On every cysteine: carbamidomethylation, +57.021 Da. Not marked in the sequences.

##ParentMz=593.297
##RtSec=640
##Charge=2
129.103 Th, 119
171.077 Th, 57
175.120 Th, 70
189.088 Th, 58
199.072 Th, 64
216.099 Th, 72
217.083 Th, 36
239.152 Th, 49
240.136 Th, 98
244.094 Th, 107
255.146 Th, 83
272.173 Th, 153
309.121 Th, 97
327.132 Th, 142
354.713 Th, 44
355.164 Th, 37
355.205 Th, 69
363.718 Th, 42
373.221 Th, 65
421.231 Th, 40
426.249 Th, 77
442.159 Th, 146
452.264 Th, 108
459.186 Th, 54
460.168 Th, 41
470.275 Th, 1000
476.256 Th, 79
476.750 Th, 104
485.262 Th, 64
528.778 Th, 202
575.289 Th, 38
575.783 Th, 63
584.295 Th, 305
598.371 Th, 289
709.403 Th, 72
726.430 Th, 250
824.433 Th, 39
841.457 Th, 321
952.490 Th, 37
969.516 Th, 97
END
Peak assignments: 175.120 y1, 189.088 a2, 199.072 b2-H2O, 216.099 internal-SQ, 217.083 b2, 244.094 internal-QD, 255.146 y2-NH3, 272.173 y2, 327.132 b3-H2O, 354.713 y6-H2O 2+, 363.718 y6 2+, 373.221 y3, 421.231 y7 2+, 442.159 b4-H2O, 452.264 y4-H2O, 459.186 internal-SQDQ, 460.168 b4, 470.275 y4, 476.256 y8-H2O 2+, 476.750 y8-NH3 2+, 485.262 y8 2+, 528.778 y9 2+, 584.295 parent-H2O 2+, 598.371 y5, 709.403 y6-NH3, 726.430 y6, 824.433 y7-NH3, 841.457 y7, 952.490 y8-NH3, 969.516 y8
Best hit: ESQDQKPTPR
ID confidence: high, 99%
PTMs: none | Elemental formula: C48H80N16O19 | Calculated monoisotopic mass: 1184.5786 Da | Matched intensity: 86% | Bonds covered: 9 of 9 | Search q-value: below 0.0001 | Residues whose order the peaks leave open: none

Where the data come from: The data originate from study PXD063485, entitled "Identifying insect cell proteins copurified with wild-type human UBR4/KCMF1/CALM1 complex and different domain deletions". Material from Trichoplusia ni was analysed. Experimental condition: strain: High Five cells; material: purified recombinant human UBR4/KCMF1/CALM1 complex with copurified insect proteins; extract: HisTrap affinity and size-exclusion purification. Protein digestion was performed with trypsin. Instrument: Orbitrap Exploris 480; fragmentation: HCD.